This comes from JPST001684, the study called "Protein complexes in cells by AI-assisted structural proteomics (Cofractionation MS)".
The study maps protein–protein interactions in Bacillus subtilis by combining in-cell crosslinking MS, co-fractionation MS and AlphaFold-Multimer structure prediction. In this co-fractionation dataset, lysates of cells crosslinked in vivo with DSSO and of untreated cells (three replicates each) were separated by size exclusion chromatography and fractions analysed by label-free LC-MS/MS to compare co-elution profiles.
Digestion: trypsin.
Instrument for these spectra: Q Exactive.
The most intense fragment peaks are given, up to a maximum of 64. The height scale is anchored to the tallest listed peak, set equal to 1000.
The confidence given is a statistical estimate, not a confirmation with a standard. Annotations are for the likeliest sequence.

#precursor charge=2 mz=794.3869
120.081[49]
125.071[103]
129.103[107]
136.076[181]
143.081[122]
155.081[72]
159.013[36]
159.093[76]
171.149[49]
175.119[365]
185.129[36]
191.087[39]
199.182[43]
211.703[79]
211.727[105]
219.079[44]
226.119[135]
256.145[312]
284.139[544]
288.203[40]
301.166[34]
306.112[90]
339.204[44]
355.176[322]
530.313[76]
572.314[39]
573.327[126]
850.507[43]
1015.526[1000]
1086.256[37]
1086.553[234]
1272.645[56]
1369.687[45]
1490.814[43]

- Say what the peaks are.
  175.119 → y(1)
288.203 → y(2)
1015.526 → y(8)
1086.553 → y(9)
1272.645 → y(10)
1369.687 → y(11)
219.079 → b(2)
191.087 → a(2)
226.119 → int(PQ)
256.145 → int(PW-28)
284.139 → int(PW)
339.204 → int(PQI)
355.176 → int(PWA)
159.093 → immonium W

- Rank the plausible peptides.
    SMPWAPQIMEELR: confident, 99%

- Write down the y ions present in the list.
  y1, y2, y8, y9, y10 and y11.

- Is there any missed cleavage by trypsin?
  The peptide contains none.

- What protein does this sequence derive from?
  ATP-dependent helicase/nuclease subunit A (addA, P23478), residues 591 to 603.